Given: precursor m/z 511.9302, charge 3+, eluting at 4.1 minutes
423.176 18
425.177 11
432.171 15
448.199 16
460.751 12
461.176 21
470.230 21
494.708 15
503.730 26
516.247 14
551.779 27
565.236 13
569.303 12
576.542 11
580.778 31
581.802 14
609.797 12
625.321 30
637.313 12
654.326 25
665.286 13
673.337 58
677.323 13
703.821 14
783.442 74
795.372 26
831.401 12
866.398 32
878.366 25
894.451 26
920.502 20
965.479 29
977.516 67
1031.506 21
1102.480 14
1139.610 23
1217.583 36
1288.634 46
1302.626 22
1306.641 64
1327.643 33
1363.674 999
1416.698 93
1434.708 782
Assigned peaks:
| m/z | ion |
|---|---|
| 1363.67 | y14+ |
| 1434.71 | y15+ |
| 1416.70 | y15-H2O+ |
| 783.44 | y7+ |
| 977.52 | y9+ |
| 1306.64 | y13+ |
| 673.34 | y14-H2O++ |
| 1288.63 | y13-H2O+ |
| 625.32 | y12++ |
| 965.48 | b11+ |
| 470.23 | y4+ |
| 920.50 | y8+ |
| 581.80 | y11++ |
| 460.75 | y8++ |
| 569.30 | y5+ |
What it could be:
1. VAGGSNAGHTIVHEGK (confident)
Precursor error: -0.5 ppm
Cleavages seen: 10 of 15
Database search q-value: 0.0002
Measured neutral mass: 1532.769 Da

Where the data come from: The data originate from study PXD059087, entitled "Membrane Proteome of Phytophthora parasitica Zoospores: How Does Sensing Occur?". The material is from Phytophthora nicotianae. Recorded for this sample: material: zoospore flagella membrane fraction; time: zoospore stage; medium: V8 liquid medium, then 2% water agar for 7 days, zoospores released in water; extract: membrane-enriched (Mem-PER), SDS-PAGE gel band in-gel tryptic digest. Digestion: trypsin. Spectrometer: timsTOF Pro.